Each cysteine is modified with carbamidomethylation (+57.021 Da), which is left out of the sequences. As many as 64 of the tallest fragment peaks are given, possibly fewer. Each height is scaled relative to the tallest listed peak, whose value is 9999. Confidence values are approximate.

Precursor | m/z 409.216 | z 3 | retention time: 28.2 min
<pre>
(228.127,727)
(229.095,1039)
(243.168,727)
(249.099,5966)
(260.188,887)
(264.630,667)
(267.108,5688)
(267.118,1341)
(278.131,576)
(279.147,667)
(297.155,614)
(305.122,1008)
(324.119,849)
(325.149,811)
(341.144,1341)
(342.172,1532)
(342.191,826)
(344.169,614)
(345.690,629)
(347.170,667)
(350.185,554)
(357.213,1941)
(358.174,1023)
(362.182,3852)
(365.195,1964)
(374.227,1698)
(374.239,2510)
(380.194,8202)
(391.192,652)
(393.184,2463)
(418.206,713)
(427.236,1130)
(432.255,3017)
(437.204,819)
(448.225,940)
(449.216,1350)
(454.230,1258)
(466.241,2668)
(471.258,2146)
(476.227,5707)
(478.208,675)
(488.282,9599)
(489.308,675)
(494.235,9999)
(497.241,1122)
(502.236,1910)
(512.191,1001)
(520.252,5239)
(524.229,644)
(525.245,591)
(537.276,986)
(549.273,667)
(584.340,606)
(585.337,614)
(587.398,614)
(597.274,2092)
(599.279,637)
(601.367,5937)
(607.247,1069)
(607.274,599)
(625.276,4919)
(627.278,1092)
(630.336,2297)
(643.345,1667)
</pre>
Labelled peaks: 229.095: internal-NN | 243.168: y2-NH3 | 249.099: b2-H2O | 267.108: b2 | 357.213: y3-NH3 | 362.182: b3-H2O | 365.195: internal-HLN | 374.239: y3 | 380.194: b3 | 466.241: a4 | 471.258: y4-NH3 | 476.227: b4-H2O | 488.282: y4 | 494.235: b4 | 584.340: y5-NH3 | 601.367: y5 | 625.276: b5
Matches:
- EHLNMLNNLK: 99%
Matched intensity: 58%
Backbone bonds with an ion: 6 of 9
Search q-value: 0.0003
Protein match: Sec translocon accessory complex subunit YajC (CCNA_02071, A0A0H3CB17)
Residues: 37-46
Measured neutral mass: 1224.626 Da

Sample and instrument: The biological source of the sample is Caulobacter vibrioides NA1000. The sample: strain: NA1000; medium: PYE. The proteins had been digested by trypsin. Acquired on timsTOF Pro.